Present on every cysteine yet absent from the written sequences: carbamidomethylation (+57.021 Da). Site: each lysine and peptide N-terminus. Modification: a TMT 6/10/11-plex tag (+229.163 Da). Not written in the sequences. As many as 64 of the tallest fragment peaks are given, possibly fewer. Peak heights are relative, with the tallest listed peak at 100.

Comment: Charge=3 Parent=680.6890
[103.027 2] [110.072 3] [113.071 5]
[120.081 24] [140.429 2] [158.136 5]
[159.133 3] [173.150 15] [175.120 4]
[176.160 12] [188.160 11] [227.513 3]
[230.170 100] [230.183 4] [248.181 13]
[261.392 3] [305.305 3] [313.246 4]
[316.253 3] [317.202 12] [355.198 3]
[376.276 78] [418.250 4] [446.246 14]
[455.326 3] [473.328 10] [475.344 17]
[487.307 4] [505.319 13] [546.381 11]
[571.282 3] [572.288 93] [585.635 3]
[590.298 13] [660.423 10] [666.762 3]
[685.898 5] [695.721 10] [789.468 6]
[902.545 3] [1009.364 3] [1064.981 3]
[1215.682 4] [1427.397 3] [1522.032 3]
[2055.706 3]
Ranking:
1. SEGS[+79.9663]PSQRLENAVK | moderate
2. SEGSPS[+79.9663]QRLENAVK | very low
Localization is not certain.
Measured neutral mass: 2039.045 Da
Annotation for the first candidate: cleaved tag at 230.170, b1+ at 317.202, y1+ at 376.276, a2+ at 418.250, b2+ at 446.246, y2+ at 475.344, y3+ at 546.381, b4-H3PO4+ at 572.288, y4+ at 660.423, y10++ at 685.898, y5+ at 789.468, y6+ at 902.545

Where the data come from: Sample from Homo sapiens. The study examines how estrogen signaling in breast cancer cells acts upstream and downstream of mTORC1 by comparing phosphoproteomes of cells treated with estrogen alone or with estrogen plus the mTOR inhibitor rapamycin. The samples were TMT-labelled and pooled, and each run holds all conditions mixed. Recorded for this sample: strain: MCF-7; material: cells; mixed conditions: estrogen; estrogen plus rapamycin. The peptides were measured on Q Exactive.